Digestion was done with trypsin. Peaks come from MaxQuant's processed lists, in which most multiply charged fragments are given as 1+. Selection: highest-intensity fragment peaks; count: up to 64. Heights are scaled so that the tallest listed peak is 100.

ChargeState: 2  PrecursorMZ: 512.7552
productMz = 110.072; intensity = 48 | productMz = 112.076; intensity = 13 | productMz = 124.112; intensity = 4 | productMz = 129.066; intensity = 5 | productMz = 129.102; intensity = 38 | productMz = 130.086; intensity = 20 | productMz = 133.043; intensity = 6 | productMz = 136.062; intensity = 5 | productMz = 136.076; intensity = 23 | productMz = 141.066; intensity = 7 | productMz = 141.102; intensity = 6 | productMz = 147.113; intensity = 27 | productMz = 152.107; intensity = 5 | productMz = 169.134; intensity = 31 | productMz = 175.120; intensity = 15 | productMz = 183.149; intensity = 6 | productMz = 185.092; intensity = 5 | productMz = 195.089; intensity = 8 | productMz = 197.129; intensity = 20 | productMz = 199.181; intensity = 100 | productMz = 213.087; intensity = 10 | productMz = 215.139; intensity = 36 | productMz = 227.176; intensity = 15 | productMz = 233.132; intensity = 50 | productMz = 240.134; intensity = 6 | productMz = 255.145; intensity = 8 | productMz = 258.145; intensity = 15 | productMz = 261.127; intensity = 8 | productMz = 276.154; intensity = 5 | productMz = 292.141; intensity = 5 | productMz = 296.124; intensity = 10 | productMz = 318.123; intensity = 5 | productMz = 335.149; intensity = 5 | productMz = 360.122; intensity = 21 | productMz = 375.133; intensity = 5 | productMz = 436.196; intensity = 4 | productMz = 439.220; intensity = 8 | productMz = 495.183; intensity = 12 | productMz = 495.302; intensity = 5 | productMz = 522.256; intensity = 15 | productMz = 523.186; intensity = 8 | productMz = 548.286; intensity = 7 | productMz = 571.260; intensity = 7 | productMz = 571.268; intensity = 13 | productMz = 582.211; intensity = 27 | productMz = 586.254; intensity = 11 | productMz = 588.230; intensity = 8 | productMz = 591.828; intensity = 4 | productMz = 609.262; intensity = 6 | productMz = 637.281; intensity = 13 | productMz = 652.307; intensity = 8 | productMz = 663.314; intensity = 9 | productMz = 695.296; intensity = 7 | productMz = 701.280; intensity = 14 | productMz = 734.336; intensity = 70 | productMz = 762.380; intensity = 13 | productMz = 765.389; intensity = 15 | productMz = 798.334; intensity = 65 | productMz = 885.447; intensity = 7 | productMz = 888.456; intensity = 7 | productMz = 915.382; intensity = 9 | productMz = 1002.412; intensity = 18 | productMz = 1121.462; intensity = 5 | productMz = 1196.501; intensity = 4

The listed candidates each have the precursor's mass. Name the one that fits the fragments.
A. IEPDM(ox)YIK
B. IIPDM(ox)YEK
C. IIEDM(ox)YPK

Option B. The b and y ions that match come to 1 for A, 7 for B and 4 for C.

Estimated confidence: secure, 99%
Peak identities: y1-H2O at 129.10, y1-NH3 at 130.09, imm(Y) at 136.08, y1 at 147.11, a2 at 199.18, b2 at 227.18, y2-H2O at 258.15, y2 at 276.15, PDM(ox) internal at 360.12, y3 at 439.22, y4-CH4SO at 522.26, PDM(ox)Y internal at 523.19, y4 at 586.25, y5-CH4SO at 637.28, y5 at 701.28, y6-CH4SO at 734.34, y6 at 798.33